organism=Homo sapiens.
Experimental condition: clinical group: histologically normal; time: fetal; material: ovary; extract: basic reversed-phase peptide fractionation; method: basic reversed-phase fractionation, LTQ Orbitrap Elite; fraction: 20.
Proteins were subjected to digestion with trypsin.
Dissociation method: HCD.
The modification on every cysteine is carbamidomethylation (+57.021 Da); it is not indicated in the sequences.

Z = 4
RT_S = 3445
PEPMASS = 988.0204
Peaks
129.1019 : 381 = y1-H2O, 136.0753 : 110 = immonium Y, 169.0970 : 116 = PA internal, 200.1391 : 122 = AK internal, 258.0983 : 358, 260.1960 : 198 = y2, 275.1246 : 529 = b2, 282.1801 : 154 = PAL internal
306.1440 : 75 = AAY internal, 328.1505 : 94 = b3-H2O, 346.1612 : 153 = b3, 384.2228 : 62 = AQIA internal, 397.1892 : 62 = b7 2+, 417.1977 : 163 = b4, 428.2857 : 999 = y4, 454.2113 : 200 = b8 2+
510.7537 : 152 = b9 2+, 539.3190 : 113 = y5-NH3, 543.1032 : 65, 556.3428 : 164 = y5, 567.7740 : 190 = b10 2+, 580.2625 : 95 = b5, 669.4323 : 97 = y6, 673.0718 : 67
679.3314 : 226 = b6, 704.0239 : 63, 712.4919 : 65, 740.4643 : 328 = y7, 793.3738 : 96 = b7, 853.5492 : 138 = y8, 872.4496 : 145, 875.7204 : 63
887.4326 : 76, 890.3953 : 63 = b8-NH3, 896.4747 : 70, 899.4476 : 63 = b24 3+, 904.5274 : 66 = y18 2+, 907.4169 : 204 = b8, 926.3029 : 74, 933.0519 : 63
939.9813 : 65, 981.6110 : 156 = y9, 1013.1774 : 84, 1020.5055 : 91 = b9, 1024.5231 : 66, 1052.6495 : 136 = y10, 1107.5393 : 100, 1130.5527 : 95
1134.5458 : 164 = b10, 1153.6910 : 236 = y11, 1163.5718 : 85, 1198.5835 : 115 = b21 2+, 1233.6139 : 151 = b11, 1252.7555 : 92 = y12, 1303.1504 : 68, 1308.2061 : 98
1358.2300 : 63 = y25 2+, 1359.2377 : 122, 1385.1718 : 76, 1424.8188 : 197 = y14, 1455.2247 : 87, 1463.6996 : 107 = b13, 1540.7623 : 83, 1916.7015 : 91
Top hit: HHAAYVNNLNVTEEKYQEALAKGDVTAQIALQPALK isolated at M+1
Reliability: fairly high, 90%
Formula: C175H279N49O55 | Intensity explained: 76% | Species: Homo sapiens | Order not shown by the fragments: T12-E13, E14-E18, A19-A21, G23-D24, P33-A34, L35-K36